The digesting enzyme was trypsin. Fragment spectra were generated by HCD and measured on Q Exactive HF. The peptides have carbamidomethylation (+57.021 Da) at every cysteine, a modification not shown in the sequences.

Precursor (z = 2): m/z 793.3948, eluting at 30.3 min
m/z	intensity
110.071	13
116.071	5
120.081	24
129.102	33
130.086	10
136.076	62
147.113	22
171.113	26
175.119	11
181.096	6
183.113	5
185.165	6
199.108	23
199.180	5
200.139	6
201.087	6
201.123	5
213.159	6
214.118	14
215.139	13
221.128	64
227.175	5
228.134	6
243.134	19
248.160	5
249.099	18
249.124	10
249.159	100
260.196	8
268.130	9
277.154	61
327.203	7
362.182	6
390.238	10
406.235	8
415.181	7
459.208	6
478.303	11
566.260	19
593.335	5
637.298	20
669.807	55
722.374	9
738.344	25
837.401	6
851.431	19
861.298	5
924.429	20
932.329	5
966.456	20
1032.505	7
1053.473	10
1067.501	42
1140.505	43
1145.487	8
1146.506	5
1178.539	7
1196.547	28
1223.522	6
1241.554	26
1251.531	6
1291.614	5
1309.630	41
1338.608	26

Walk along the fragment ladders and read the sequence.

Precursor (2+) at m/z 793.3948: neutral mass 1584.775 Da.

y series, read from the C-terminus, starting from water plus a proton (19.018):
y1 147.113: +128.095 = K
y2 248.160: +101.047 = T
y ion 566.260: +318.100 = residues not identified by this step
y ion 637.298: +71.038 = A
y ion 738.344: +101.046 = T
y ion 851.431: +113.087 = L/I
y ion 966.456: +115.025 = D
y ion 1067.501: +101.045 = T
y ion 1196.547: +129.046 = E
y ion 1309.630: +113.083 = L/I
From the last y ion to the whole peptide (MH+): 276.15 = a gap, perhaps L/I + Y

b ladder, starting at 1.007 for a proton, read from the N-terminus:
b2 277.154: +276.147 = a gap, perhaps L/I + Y
b3 390.238: +113.084 = L/I

What the steps support is <276.147>LETDLTA<318.100>TK; they leave the rest open. Each L may be isoleucine.

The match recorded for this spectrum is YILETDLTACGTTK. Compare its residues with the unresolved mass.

Gap 276.147 -> YI (276.147)
Gap 318.100 -> C[+57.0215]GT (318.100)
Its calculated mass is 1584.771 Da, and the precursor gives 1584.775.

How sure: 0.99
Interpreted peaks: 147.113 = y1 +K, 248.160 = y2 +T, 566.260 = y5 +CGT, 637.298 = y6 +A, 738.344 = y7 +T, 851.431 = y8 +L, 966.456 = y9 +D, 1067.501 = y10 +T, 1196.547 = y11 +E, 1309.630 = y12 +L, 277.154 = b2 +YI, 390.238 = b3 +L, 129.102 = y1-H2O, 130.086 = y1-NH3, 1178.539 = y11-H2O, 1291.614 = y12-H2O, 249.159 = a2, 199.180 = int IL-CO, 215.139 = int LT, 227.175 = int IL, 243.134 = int LE, 459.208 = int LETD, 136.076 = Y immonium
Probably mixed in: TFPTSESDEDAFIK (2+), giving 249.124 = b2, 260.196 = y2, 478.303 = y4, 722.374 = y6, 837.401 = y7, 924.429 = y8, 1053.473 = y9, 1140.505 = y10, 1241.554 = y11, 1338.608 = y12